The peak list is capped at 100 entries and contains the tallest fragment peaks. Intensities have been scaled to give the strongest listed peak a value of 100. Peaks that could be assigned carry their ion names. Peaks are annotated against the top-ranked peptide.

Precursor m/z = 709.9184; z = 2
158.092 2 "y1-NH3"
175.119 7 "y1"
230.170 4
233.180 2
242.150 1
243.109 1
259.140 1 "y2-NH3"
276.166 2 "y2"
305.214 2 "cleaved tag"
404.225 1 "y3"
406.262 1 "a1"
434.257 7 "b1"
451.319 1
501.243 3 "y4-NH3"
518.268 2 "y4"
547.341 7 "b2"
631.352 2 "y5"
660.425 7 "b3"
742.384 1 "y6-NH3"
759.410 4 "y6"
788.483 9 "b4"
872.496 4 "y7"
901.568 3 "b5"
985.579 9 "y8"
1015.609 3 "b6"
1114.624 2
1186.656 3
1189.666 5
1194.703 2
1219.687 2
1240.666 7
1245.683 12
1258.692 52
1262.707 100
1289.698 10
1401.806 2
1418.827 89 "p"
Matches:
- [TMTpro]-ELIQLNQTR - 99%
Molecular formula: C55[13C]7H108N16[15N]2O19
Calculated mass: 1417.8214 Da
Source protein: trans-L-3-hydroxyproline dehydratase (L3HYPDH, A0A9F2RF74)
Protein positions: 293-301
Observed mass: 1417.822 Da
Residues the ladder does not order: none

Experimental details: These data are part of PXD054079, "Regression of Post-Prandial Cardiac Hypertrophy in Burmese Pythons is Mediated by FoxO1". In terms of species, the sample is from Python bivittatus. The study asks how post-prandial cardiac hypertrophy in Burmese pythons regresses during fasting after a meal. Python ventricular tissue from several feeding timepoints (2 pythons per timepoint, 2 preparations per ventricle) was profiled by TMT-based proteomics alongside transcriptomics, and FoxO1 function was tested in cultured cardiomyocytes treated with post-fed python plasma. Recorded for this sample: material: heart ventricle tissue; mixed: pooled feeding timepoints (TMT multiplex). Peptides were generated by digestion with trypsin. MS instrument: Q Exactive HF-X. Note that fragments of known charge are reported as if singly charged.